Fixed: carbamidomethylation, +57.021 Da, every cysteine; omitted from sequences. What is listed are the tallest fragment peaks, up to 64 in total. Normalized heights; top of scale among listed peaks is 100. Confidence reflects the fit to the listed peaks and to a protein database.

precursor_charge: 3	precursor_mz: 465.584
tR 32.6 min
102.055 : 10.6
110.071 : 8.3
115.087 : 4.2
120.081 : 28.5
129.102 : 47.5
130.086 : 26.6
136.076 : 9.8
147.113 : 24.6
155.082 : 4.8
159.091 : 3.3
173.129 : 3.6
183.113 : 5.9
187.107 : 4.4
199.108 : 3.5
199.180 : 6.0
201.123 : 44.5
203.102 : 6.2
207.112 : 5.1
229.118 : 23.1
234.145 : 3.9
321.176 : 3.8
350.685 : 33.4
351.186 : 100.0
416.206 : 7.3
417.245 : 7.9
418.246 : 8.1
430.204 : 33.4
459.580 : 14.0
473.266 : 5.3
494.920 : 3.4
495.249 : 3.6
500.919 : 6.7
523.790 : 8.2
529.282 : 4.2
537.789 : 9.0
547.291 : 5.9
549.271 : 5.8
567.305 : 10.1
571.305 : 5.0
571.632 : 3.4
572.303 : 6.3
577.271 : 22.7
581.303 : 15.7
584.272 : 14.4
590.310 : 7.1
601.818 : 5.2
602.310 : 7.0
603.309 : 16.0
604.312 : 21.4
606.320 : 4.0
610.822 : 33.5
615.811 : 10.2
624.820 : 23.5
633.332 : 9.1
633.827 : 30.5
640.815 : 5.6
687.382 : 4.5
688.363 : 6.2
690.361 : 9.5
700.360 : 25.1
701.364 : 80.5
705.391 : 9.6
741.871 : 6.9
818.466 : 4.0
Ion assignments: 129.10 (y1-H2O), 610.82 (y11-H2O(2+)), 430.20 (b4), 120.08 (Imm-F), 130.09 (y1-NH3), 147.11 (y1), 624.82 (b11(2+)), 577.27 (b5), 581.30 (b10(2+)), 459.58 (prec-H2O(3+)), 102.06 (Imm-E), 615.81 (b11-H2O(2+)), 705.39 (y6), 690.36 (b6), 537.79 (b9(2+)), 572.30 (b10-H2O(2+)), 688.36 (y6-NH3), 473.27 (b8(2+)), 687.38 (y6-H2O), 606.32 (y5), 818.47 (y7), 234.15 (y2), 321.18 (y3)
Likeliest peptide: RDGTFLVRESSK
Conf.: 99%
Formula: C59H99N19O20
Calculated monoisotopic mass: 1393.7314 Da
Bonds covered: 8 of 11
Protein match: Phosphatidylinositol 3-kinase regulatory subunit alpha (PIK3R1, P27986)
Position in protein: 642-653
Precursor neutral mass: 1393.730 Da
Order taken from the database: R1-T4

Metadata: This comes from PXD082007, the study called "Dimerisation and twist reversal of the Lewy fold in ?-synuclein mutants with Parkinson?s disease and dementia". The sample comes from Homo sapiens. Sample conditions: material: brain; extract: sarkosyl-insoluble fraction; method: label-free LC-MS/MS, Q Exactive Plus. Digestion enzyme: trypsin. Note that fragmentation was by HCD.